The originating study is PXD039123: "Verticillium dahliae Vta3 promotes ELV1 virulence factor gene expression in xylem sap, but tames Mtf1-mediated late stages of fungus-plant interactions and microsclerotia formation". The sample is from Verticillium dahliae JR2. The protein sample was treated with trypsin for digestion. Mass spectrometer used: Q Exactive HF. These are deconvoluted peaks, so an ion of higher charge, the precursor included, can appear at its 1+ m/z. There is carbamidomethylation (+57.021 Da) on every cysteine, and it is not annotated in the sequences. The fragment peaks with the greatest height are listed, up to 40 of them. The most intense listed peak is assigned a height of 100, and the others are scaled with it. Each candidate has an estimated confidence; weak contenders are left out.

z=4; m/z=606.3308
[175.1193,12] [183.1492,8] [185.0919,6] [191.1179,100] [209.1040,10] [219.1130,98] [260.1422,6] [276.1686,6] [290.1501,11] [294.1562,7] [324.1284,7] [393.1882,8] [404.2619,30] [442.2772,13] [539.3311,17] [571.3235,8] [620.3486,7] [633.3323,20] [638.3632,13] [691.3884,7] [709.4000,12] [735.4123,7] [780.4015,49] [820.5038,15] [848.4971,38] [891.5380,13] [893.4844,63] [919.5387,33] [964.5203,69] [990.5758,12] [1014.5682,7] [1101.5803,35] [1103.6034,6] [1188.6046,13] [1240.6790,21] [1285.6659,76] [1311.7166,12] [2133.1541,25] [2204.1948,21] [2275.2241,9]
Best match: FAAPSRPLSPLPSHALFNDKTR
Chance of being right: 0.99
Modifications: none | Formula: C110H172N32O30 | Calculated mass: 2421.2917 Da | Intensity explained: 73% | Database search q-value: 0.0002 | Protein: ATP citrate synthase (BJF96_g365, A0A2J8D2Y1) | Species: Verticillium dahliae
What each peak is:
175.1193,y1
185.0919,PS internal
191.1179,a2
209.1040,HA internal
219.1130,b2
276.1686,y2
290.1501,b3
393.1882,PSHA internal
404.2619,y3
633.3323,y5
638.3632,PSRPLS internal
780.4015,y6
893.4844,y7
964.5203,y8
1101.5803,y9
1188.6046,y10
1285.6659,y11
2133.1541,y19
2204.1948,y20
2275.2241,y21